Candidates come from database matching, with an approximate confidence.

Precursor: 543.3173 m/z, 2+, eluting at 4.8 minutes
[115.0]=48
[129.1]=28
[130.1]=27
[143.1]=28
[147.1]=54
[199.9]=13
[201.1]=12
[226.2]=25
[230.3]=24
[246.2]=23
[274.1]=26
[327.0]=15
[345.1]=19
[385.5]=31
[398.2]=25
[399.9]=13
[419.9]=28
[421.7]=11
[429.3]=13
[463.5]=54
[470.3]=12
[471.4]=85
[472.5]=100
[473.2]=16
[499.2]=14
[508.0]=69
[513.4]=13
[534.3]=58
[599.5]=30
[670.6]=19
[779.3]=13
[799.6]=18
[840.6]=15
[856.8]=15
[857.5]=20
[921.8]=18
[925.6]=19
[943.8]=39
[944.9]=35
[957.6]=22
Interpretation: AASGEAKPKVK 0.99
Modified residues: none
Molecular formula: C47H84N14O15
Mass error: -3.7 ppm
Share of listed intensity explained: 61%
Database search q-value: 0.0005
Taxon: Homo sapiens
Observed mass: 1084.620 Da
Peak annotations:
[115.0]=48 = a(2)
[129.1]=28 = y(1)-H2O
[130.1]=27 = n/a
[143.1]=28 = b(2)
[147.1]=54 = y(1)
[199.9]=13 = n/a
[201.1]=12 = n/a
[226.2]=25 = n/a
[230.3]=24 = b(3)
[246.2]=23 = y(2)
[274.1]=26 = n/a
[327.0]=15 = n/a
[345.1]=19 = n/a
[385.5]=31 = n/a
[398.2]=25 = b(5)-H2O
[399.9]=13 = n/a
[419.9]=28 = n/a
[421.7]=11 = n/a
[429.3]=13 = n/a
[463.5]=54 = n/a
[470.3]=12 = n/a
[471.4]=85 = y(4)
[472.5]=100 = y(9)^2
[473.2]=16 = n/a
[499.2]=14 = n/a
[508.0]=69 = y(10)^2
[513.4]=13 = n/a
[534.3]=58 = parent-H2O^2
[599.5]=30 = y(5)
[670.6]=19 = y(6)
[779.3]=13 = n/a
[799.6]=18 = y(7)
[840.6]=15 = b(9)
[856.8]=15 = y(8)
[857.5]=20 = n/a
[921.8]=18 = n/a
[925.6]=19 = y(9)-H2O
[943.8]=39 = y(9)
[944.9]=35 = n/a
[957.6]=22 = n/a

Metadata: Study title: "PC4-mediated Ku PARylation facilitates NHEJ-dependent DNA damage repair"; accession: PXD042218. Sample origin: Homo sapiens. The study asks how the transcriptional cofactor PC4 promotes non-homologous end joining DNA repair and radioresistance in hepatocellular carcinoma cells. Endogenous PC4 was immunoprecipitated from Huh7 cells and its interacting proteins were identified by LC-MS/MS. Sample conditions: strain: Huh7; material: cell lysate; treatment: immunoprecipitation with anti-PC4 antibody; extract: anti-PC4 immunoprecipitate. The enzyme used for digestion was trypsin. Data were collected with HCD fragmentation on Orbitrap Fusion. The fragment scans are low resolution (about ±0.5 m/z).